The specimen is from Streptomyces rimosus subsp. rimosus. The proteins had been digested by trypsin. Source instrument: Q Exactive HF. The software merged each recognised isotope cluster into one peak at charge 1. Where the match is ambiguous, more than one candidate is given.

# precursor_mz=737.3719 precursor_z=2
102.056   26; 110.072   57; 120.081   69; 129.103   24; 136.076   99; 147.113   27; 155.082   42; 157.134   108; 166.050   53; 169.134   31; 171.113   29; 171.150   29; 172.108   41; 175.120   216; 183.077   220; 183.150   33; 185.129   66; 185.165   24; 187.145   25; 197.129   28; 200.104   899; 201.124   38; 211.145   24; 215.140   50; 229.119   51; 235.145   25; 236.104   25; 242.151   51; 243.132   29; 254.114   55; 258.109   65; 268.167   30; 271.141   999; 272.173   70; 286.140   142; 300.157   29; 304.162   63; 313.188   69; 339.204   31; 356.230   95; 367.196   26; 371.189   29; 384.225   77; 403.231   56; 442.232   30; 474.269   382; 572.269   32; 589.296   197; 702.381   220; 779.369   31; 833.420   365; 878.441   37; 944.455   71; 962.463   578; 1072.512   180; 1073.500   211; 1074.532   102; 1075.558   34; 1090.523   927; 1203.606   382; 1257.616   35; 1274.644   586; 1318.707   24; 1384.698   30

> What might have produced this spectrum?
AQAIQEMLDAVER
How sure: firm, 99%

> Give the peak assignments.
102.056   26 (imm. E); 110.072   57 (?); 120.081   69 (?); 129.103   24 (?); 136.076   99 (?); 147.113   27 (?); 155.082   42 (?); 157.134   108 (int AI-CO); 166.050   53 (?); 169.134   31 (?); 171.113   29 (int AV); 171.150   29 (?); 172.108   41 (a2); 175.120   216 (y1); 183.077   220 (b2-NH3); 183.150   33 (?); 185.129   66 (int AI); 185.165   24 (?); 187.145   25 (?); 197.129   28 (?); 200.104   899 (b2); 201.124   38 (int LD-CO); 211.145   24 (?); 215.140   50 (?); 229.119   51 (int LD); 235.145   25 (?); 236.104   25 (?); 242.151   51 (int IQ); 243.132   29 (?); 254.114   55 (b3-NH3); 258.109   65 (int QE); 268.167   30 (?); 271.141   999 (b3); 272.173   70 (?); 286.140   142 (int DAV); 300.157   29 (int LDA); 304.162   63 (y2); 313.188   69 (int QAI); 339.204   31 (?); 356.230   95 (a4); 367.196   26 (b4-NH3); 371.189   29 (?); 384.225   77 (b4); 403.231   56 (y3); 442.232   30 (int AIQE); 474.269   382 (y4); 572.269   32 (y5-NH3); 589.296   197 (y5); 702.381   220 (y6); 779.369   31 (?); 833.420   365 (y7); 878.441   37 (?); 944.455   71 (y8-H2O); 962.463   578 (y8); 1072.512   180 (y9-H2O); 1073.500   211 (y9-NH3); 1074.532   102 (?); 1075.558   34 (?); 1090.523   927 (y9); 1203.606   382 (y10); 1257.616   35 (y11-NH3); 1274.644   586 (y11); 1318.707   24 (?); 1384.698   30 (y12-H2O)

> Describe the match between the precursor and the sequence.
The m/z calculates to 737.3719, so the error is -0.1 ppm.